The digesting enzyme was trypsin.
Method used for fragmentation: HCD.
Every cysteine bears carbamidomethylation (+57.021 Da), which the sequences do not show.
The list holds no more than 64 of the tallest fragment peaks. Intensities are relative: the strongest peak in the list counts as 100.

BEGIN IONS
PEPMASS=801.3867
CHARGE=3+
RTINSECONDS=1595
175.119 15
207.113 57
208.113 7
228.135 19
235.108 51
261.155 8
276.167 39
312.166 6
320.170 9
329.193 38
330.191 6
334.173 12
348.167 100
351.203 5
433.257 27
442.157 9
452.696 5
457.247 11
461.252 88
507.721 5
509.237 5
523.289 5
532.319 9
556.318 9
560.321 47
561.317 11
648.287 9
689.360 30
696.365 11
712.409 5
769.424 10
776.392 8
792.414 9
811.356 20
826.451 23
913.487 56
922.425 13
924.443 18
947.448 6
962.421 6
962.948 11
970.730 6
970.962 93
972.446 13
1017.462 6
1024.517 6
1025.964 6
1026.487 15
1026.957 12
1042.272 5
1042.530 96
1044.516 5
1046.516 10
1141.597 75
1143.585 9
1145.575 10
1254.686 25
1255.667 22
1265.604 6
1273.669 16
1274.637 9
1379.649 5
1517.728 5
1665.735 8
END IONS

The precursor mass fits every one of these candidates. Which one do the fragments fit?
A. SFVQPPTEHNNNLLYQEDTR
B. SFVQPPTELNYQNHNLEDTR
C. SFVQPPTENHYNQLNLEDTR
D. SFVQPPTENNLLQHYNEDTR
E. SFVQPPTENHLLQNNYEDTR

Option A: SFVQPPTEHNNNLLYQEDTR. b and y ions that find a matching peak: 11 for A, 6 for B, 7 for C, 6 for D and 7 for E.

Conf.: 0.99
Annotation:
| m/z | ion |
|---|---|
| 175.119 | y1 |
| 207.113 | a2 |
| 235.108 | b2 |
| 276.167 | y2 |
| 334.173 | b3 |
| 648.287 | y5 |
| 811.356 | y6 |
| 922.425 | y15^2 |
| 924.443 | y7 |
| 970.962 | y16^2 |
| 1025.964 | y17-H2O^2 |
| 1026.487 | y17-NH3^2 |
| 1265.604 | y10 |
| 1379.649 | y11 |